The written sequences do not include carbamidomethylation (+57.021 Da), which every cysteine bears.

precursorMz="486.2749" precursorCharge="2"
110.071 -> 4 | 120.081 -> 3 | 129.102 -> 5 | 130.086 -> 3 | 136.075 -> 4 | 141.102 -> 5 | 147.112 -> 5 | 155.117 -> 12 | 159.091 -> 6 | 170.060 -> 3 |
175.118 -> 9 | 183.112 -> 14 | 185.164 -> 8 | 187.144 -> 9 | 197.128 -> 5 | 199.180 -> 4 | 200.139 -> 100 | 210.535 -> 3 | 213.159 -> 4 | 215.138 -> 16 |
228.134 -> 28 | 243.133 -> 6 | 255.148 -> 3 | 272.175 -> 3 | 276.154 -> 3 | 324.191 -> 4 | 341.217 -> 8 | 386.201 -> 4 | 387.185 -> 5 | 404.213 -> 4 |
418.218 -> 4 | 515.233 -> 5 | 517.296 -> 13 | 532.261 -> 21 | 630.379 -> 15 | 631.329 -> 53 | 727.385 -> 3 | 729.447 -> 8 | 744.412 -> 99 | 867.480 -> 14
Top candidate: NIIVNGWR (99%)
Elemental formula: C44H70N14O11; Theoretical neutral mass: 970.5348 Da; Mass error: +0.4 ppm; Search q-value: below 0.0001; Protein: Mucin-5AC-like (LOC116293413, A0A6P8HLS4); Protein positions: 1179-1186; Measured neutral mass: 970.535 Da; Order not fixed by the main ion series: N1-I2, G6-W7
Fragment annotation: imm. W at 159.091; y1 at 175.118; internal IV-CO at 185.164; a2 at 200.139; internal IV at 213.159; b2 at 228.134; b3-NH3 at 324.191; b3 at 341.217; y3 at 418.218; y4-NH3 at 515.233; y4 at 532.261; y5 at 631.329; y6-NH3 at 727.385; y6 at 744.412

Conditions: Source organism: Actinia fragacea. Conditions of this sample: material: nematocysts; extract: SDT buffer protein extract, trypsin digest. The enzyme used for digestion was trypsin. Instrument | Q Exactive HF.